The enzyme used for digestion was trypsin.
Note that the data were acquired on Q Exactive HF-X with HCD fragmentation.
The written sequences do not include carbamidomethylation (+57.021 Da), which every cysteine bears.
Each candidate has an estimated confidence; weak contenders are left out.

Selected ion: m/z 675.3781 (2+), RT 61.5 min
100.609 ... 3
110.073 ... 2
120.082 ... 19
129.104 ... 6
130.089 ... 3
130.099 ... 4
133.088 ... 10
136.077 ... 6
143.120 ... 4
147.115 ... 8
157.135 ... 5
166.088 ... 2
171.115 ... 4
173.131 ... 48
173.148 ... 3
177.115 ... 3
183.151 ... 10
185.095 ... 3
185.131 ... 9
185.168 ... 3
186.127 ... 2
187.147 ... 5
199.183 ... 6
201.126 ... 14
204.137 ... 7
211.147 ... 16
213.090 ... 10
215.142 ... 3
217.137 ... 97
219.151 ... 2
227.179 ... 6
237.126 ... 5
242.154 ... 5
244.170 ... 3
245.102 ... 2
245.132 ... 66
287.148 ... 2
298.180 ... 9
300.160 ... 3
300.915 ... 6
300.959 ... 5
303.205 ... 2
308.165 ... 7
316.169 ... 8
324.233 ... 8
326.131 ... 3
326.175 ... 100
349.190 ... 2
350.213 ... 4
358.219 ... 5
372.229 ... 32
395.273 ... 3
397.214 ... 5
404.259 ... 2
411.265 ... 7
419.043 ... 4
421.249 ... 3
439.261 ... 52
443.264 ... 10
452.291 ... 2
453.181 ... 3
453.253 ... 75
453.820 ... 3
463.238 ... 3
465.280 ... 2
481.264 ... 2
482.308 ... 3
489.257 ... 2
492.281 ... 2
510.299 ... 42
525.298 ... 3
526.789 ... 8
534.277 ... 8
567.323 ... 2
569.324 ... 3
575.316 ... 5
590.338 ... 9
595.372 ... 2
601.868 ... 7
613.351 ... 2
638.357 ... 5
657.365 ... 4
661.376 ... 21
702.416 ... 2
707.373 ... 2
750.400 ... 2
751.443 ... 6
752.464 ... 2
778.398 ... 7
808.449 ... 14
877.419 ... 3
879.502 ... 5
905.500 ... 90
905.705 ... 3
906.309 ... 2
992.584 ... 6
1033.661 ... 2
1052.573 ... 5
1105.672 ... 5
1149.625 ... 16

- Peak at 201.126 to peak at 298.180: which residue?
  Measured gap 97.054 versus residue mass 97.053: a match to proline (P).

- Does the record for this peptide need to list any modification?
  No modification to report.

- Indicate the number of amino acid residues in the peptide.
  Its length is 13 residues.

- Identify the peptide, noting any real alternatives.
  * SIPFPFAFAPGAK	95%

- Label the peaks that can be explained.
  120.082: imm. F | 129.104: y_1-H2O | 130.089: y_1-NH3 | 147.115: y_1 | 173.131: a_2 | 201.126: b_2 | 298.180: b_3 | 316.169: internal-PFA | 372.229: y_4 | 443.264: y_5 | 453.253: y_9++ | 463.238: internal-FPFA | 489.257: internal-PFPF | 526.789: y_10++ | 534.277: internal-PFAFA | 575.316: y_11++ | 590.338: y_6 | 661.376: y_7 | 808.449: y_8 | 905.500: y_9 | 1052.573: y_10 | 1149.625: y_11
Further peaks fit a co-eluting peptide: FPLLQLAYTVGK, 2+, precursor 675.40. Ions: 204.137: y_2 | 245.132: b_2 | 303.205: y_3 | 358.219: b_3 | 404.259: y_4 | 567.323: y_5 | 638.357: y_6 | 751.443: y_7 | 879.502: y_8 | 1105.672: y_10